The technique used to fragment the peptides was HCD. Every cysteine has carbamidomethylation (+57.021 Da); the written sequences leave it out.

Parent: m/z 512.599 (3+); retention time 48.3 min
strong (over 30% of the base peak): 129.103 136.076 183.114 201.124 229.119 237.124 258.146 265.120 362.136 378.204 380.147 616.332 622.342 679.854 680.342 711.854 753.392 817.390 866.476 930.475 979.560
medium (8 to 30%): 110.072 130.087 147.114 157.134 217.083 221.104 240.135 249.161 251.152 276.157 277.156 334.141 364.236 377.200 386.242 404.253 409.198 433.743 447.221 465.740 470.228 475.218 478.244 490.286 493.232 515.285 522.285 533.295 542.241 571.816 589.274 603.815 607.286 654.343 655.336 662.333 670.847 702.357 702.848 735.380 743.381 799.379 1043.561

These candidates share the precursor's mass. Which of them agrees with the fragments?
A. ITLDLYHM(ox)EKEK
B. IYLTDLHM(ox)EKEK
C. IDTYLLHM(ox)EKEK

Answer: C
Ion types: b and y; matched: 8 for A, 11 for B and 15 for C.

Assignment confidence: 99%
What each peak is:
ion	m/z
y1	147.114
y2	276.157
y3	404.253
y4	533.295
y6	817.390
y6²⁺	409.198
y7	930.475
y7²⁺	465.740
y8	1043.561
y8²⁺	522.285
y9²⁺	603.815
y10²⁺	654.343
y11²⁺	711.854
b2	229.119
b4	493.232
y1-H2O	129.103
y1-NH3	130.087
y2-H2O	258.146
y3-H2O	386.242
y4-H2O	515.285
y5-CH4SO	616.332
y6-CH4SO	753.392
y6-H2O	799.379
y6-CH4SO²⁺	377.200
y7-CH4SO	866.476
y7-CH4SO²⁺	433.743
y8-CH4SO	979.560
y8-CH4SO²⁺	490.286
y9-CH4SO²⁺	571.816
y10-CH4SO²⁺	622.342
y11-CH4SO²⁺	679.854
y11-H2O²⁺	702.848
b4-H2O	475.218
a2	201.124
internal-DT	217.083
internal-TY-CO	237.124
internal-YL-CO	249.161
internal-LH	251.152
internal-TY	265.120
internal-YL	277.156
internal-DTY-H2O	362.136
internal-LLH	364.236
internal-TYL	378.204
internal-DTY	380.147
internal-HM(ox)EK	542.241
H immonium	110.072
Y immonium	136.076